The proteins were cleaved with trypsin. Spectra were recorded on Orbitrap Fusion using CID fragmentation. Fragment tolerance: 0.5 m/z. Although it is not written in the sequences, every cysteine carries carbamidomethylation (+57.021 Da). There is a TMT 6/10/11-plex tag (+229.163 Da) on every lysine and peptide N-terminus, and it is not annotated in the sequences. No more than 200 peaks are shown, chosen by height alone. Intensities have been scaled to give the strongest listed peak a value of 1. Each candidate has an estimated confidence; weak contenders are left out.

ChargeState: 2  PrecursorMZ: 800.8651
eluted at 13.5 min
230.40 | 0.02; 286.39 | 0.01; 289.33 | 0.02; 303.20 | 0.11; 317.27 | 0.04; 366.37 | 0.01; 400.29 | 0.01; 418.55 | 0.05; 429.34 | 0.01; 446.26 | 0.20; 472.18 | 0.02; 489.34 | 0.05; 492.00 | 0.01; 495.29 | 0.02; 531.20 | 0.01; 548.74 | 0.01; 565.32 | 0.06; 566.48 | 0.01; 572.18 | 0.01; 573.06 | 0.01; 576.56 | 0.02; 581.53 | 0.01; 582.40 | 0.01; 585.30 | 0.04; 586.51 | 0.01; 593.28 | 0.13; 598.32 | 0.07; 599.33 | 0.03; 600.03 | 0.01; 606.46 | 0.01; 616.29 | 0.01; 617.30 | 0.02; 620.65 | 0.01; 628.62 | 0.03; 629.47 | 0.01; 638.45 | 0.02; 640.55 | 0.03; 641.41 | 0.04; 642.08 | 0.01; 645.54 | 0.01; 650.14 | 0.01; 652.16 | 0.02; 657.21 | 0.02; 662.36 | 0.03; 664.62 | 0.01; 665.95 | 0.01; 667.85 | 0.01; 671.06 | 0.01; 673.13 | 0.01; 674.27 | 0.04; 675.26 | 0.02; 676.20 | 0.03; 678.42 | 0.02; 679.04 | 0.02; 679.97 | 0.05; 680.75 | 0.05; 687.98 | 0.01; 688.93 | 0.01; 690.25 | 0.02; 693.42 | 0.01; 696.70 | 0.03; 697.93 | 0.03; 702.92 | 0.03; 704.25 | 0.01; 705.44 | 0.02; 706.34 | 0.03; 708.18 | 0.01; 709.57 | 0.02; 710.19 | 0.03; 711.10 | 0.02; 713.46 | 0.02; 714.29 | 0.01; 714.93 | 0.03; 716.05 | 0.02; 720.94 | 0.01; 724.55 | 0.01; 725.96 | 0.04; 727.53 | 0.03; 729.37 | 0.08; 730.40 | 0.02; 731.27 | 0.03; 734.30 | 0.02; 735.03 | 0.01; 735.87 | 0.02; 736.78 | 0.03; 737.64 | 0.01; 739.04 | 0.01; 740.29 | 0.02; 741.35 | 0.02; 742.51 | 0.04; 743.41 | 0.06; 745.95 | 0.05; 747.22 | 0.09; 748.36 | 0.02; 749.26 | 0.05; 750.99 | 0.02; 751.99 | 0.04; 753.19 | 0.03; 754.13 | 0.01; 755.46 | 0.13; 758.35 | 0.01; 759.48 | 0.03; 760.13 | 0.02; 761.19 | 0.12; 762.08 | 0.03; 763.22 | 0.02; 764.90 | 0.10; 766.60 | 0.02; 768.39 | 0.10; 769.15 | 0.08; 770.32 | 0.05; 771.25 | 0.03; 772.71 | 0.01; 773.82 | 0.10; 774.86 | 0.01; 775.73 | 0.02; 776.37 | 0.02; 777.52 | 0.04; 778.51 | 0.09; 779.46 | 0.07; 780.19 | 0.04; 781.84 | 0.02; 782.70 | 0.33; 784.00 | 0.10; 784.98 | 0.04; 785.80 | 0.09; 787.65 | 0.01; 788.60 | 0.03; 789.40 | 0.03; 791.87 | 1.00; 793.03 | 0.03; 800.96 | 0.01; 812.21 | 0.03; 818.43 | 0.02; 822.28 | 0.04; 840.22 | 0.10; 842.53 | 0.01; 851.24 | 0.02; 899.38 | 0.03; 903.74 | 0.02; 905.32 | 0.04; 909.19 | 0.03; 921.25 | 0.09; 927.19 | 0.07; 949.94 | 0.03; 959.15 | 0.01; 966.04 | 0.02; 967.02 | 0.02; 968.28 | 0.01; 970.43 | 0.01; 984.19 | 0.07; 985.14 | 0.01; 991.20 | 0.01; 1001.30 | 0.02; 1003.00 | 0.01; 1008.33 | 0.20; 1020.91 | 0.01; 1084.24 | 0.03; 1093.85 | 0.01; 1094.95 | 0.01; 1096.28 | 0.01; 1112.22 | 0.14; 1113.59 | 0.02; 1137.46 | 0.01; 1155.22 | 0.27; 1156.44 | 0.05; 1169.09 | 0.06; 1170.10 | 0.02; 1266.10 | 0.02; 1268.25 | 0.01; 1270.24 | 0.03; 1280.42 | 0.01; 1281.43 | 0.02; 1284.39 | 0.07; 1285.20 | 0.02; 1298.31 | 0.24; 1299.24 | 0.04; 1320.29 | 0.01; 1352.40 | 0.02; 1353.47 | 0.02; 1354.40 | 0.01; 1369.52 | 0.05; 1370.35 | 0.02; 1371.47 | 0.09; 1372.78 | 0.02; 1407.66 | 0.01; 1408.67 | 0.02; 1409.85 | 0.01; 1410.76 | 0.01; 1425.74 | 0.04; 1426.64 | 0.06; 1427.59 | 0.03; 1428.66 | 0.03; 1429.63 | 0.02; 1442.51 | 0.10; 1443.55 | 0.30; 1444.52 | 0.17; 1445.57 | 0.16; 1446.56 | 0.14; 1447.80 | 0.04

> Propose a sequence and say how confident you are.
SEFSCSGQGEAGR (prob. 0.99)

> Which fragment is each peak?
303.20 is y3; 617.30 is y6; 674.27 is y7; 761.19 is y8; 921.25 is y9; 1008.33 is y10; 1155.22 is y11; 1284.39 is y12; 446.26 is b2; 593.28 is b3; 840.22 is b5; 927.19 is b6; 984.19 is b7; 1112.22 is b8; 1298.31 is b10; 1369.52 is b11; 822.28 is b5-H2O; 909.19 is b6-H2O; 565.32 is a3; 652.16 is a4; 812.21 is a5; 791.87 is precursor-H2O^2; 675.26 is y7 M+1; 762.08 is y8 M+1; 985.14 is b7 M+1; 1285.20 is y12 M+1; 1299.24 is b10 M+1; 1370.35 is b11 M+1

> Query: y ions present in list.
y3, y6, y7, y8, y9, y10, y11 and y12.

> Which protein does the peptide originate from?
Slit homolog 1 protein (SLIT1, O75093), residues 259 to 271.

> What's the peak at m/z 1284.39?
The ion y12 gives the peak at m/z 1284.39; it corresponds to the last 12 residues (EFSCSGQGEAGR), charge 1+.

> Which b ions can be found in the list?
b2, b3, b5, b6, b7, b8, b10 and b11.